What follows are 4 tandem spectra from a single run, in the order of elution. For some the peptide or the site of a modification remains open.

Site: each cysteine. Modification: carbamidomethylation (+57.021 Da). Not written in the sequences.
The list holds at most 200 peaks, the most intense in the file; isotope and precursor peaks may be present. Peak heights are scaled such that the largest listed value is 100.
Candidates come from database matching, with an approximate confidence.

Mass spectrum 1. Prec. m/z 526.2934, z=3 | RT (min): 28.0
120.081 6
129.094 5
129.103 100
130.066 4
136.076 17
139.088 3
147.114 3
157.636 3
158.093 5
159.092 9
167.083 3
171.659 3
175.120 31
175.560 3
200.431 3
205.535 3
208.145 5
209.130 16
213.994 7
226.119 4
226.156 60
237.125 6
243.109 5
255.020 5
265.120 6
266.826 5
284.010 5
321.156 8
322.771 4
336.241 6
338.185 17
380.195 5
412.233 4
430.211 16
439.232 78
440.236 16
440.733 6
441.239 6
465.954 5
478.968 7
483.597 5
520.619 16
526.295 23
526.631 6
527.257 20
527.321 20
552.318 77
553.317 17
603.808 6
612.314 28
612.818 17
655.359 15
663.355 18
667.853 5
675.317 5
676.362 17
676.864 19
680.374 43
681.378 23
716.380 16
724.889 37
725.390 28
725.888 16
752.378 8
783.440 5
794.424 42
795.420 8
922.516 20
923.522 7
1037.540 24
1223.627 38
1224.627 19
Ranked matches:
- KPKWDKNQITYR, probability 99%
Precursor error: +3.9 ppm
Protein match: 72 kDa type IV collagenase (MMP2, P08253)
Organism: Homo sapiens
Order taken from the database: none
Annotated peaks:
136.076 immonium Y
158.093 y1-17
159.092 immonium W
175.120 y1
208.145 b2-18
209.130 b2-17
226.156 b2
237.125 internal-TY-28
243.109 internal-NQ
265.120 internal-TY
321.156 y2-17
336.241 b3-18
338.185 y2
412.233 internal-PKW
430.211 internal-KWD
439.232 y3
440.236 y3 M+1
441.239 y3 M+2
483.597 y11^3+
520.619 p-17^3+
526.295 p^3+
526.631 p^3+ M+1
552.318 y4
553.317 y4 M+1
603.808 y9-17^2+
612.314 y9^2+
612.818 y9^2+ M+1
655.359 b5
663.355 y5-17
667.853 y10-17^2+
676.362 y10^2+
676.864 y10^2+ M+1
680.374 y5
681.378 y5 M+1
716.380 y11-17^2+
724.889 y11^2+
725.390 y11^2+ M+1
725.888 y11^2+ M+2
794.424 y6
795.420 y6 M+1
922.516 y7
923.522 y7 M+1
1037.540 y8
1223.627 y9
1224.627 y9 M+1

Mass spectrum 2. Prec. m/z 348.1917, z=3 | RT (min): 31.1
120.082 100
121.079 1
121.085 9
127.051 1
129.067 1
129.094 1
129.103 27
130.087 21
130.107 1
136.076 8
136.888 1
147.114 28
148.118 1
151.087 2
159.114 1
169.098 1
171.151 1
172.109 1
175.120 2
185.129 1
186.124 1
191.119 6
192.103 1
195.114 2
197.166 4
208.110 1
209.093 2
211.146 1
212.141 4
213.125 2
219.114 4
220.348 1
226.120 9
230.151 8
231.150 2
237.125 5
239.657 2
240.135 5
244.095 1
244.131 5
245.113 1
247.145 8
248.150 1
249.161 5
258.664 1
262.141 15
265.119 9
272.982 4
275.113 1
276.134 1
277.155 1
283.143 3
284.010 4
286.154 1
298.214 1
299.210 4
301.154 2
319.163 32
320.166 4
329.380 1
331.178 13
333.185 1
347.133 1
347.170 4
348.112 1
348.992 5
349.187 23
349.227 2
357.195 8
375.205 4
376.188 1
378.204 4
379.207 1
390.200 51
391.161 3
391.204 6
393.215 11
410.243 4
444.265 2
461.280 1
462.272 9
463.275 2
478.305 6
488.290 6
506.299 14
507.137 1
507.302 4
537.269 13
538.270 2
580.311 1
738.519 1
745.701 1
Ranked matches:
- KTYIFAGDK, probability 99%
Precursor error: +3.6 ppm
Protein match: 72 kDa type IV collagenase (MMP2, P08253)
Organism: Homo sapiens
Order taken from the database: K1-T2
Annotated peaks:
120.082 immonium F
121.085 immonium F M+1
129.067 internal-AG
129.103 y1-18
130.087 y1-17
130.107 y1-18 M+1
136.076 immonium Y
147.114 y1
148.118 y1 M+1
191.119 internal-FA-28
212.141 b2-18
213.125 b2-17
219.114 internal-FA
230.151 b2
237.125 internal-TY-28
244.095 internal-AGD
244.131 y2-18
245.113 y2-17
249.161 internal-YI-28
262.141 y2
265.119 internal-TY
276.134 internal-FAG
277.155 internal-YI
301.154 y3-18
319.163 y3
320.166 y3 M+1
375.205 b3-18
376.188 b3-17
378.204 internal-TYI
379.207 internal-TYI M+1
390.200 y4
391.161 internal-FAGD
391.204 y4 M+1
393.215 b3
478.305 a4
488.290 b4-18
506.299 b4
507.302 b4 M+1
537.269 y5
538.270 y5 M+1

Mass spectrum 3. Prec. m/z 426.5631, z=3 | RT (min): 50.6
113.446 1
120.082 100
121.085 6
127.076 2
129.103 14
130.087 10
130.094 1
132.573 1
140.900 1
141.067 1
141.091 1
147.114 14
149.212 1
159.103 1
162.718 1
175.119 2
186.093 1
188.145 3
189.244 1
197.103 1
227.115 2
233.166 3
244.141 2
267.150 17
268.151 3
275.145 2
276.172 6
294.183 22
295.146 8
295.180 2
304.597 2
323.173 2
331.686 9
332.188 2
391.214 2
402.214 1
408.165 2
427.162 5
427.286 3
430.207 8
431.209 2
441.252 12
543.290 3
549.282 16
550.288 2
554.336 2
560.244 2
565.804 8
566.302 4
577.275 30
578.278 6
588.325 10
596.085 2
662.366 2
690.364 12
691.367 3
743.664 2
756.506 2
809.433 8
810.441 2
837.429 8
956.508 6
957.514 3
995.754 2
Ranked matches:
- M[Oxidation]RHFLWMLK, probability 20%
- MRHFLWM[Oxidation]LK, probability 10%
Annotated peaks, taking the likeliest candidate:
120.082 immonium F
121.085 immonium F M+1
129.103 y1-18
130.087 y1-17
147.114 y1
431.209 internal-LWM
578.278 internal-FLWM

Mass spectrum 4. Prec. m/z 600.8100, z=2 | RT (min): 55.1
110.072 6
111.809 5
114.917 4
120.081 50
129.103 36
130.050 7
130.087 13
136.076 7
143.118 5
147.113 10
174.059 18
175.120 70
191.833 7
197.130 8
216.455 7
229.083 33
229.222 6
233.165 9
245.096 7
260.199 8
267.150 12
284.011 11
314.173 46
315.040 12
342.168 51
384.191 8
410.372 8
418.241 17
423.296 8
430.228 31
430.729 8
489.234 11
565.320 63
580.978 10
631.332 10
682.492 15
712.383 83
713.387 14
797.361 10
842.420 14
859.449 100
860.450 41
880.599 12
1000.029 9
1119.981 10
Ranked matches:
- [Acetyl]-GEIFFFKDR, probability 99%
Precursor error: +6.6 ppm
Protein match: 72 kDa type IV collagenase (MMP2, P08253)
Organism: Homo sapiens
Order taken from the database: G1-E2, K7-D8
Annotated peaks:
120.081 immonium F
175.120 y1
229.083 b2
314.173 a3
342.168 b3
418.241 y3
430.228 y6^2+
430.729 y6^2+ M+1
489.234 b4
712.383 y5
713.387 y5 M+1
842.420 y6-17
859.449 y6
860.450 y6 M+1

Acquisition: The sample comes from Homo sapiens. Enzyme used for proteolysis: trypsin. The fragments were produced by HCD.